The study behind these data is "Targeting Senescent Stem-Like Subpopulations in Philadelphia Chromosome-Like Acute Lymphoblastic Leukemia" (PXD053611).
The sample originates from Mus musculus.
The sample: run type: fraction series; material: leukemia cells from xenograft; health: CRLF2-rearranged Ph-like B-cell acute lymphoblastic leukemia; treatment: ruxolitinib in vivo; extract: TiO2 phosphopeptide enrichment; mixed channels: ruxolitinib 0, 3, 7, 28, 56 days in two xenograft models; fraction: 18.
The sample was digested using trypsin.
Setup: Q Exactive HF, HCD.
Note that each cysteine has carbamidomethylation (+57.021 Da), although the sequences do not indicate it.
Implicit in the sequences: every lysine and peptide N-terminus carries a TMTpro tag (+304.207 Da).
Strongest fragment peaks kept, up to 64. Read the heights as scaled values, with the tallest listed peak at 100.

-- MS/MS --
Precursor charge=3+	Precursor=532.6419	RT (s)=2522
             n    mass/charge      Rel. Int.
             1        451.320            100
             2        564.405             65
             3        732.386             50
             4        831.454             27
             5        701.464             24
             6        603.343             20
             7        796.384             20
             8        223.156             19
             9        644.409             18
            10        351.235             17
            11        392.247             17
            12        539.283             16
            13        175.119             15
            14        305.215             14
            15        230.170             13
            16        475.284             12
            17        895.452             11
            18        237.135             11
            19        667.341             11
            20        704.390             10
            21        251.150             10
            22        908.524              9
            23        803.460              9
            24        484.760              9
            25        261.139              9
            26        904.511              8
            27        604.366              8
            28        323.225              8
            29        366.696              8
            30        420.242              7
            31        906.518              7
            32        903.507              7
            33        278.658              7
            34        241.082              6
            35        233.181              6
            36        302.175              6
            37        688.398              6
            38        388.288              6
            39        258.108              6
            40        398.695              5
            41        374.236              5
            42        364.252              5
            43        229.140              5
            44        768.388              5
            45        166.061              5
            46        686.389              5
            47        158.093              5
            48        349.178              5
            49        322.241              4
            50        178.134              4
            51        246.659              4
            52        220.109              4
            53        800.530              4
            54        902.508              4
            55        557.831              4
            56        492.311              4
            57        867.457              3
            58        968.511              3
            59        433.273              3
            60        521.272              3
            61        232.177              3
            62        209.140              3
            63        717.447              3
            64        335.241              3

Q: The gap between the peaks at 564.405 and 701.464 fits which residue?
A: The interval measures 137.059 and matches histidine (H), residue mass 137.059.

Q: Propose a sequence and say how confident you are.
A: SM[+15.9949]QEVHIK - 0.99

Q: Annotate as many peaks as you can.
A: 451.32 (y1) | 564.41 (y2) | 732.39 (b4-CH4SO) | 831.45 (b5-CH4SO) | 701.46 (y3) | 603.34 (b3-CH4SO) | 796.38 (b4) | 223.16 (internal HI-CO) | 351.24 (y3++) | 392.25 (b1) | 539.28 (b2) | 305.22 (tag ion) | 475.28 (b2-CH4SO) | 895.45 (b5) | 237.14 (internal VH) | 667.34 (b3) | 251.15 (internal HI) | 258.11 (internal QE) | 364.25 (a1) | 768.39 (a4) | 800.53 (y4) | 867.46 (a5) | 968.51 (b6-CH4SO) | 521.27 (b2-H2O) | 209.14 (internal VH-CO)

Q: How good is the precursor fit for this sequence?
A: That is an error of +2.5 ppm, since the calculated m/z is 532.6405.

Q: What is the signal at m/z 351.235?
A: The ion observed at m/z 351.235 is y3++. It represents the last 3 residues (HIK), charge 2+.